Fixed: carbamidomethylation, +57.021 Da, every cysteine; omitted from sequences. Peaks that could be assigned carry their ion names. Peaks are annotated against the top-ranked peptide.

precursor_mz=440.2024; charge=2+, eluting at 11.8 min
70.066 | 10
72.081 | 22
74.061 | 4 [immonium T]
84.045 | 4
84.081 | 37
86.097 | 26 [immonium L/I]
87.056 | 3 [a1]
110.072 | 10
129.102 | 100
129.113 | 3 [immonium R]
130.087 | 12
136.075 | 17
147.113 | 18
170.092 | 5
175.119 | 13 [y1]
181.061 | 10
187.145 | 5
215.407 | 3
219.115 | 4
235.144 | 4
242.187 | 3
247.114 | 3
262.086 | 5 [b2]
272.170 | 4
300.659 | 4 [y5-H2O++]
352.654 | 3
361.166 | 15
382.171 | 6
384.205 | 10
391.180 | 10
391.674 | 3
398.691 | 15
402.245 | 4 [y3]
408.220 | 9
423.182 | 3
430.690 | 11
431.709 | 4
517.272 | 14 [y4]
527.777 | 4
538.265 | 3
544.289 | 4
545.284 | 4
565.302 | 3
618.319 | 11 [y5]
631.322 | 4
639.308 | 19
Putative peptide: NM(+15.99)TDNLR
Reliability: 98%
Other candidates: none found
Mods: oxidation on M2; Precursor error: -1.6 ppm; Matched intensity: 18%; Backbone bonds with an ion: 4 of 6; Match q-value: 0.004; From protein: Uncharacterized protein (100121819, A0A7M6W5T7); Residues: 170-176; Organism: Nasonia vitripennis; Measured neutral mass: 878.390 Da

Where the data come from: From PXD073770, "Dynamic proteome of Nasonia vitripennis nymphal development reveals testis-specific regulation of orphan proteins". Sample from Nasonia vitripennis. The proteins were cleaved with trypsin. Recorded on Q Exactive HF.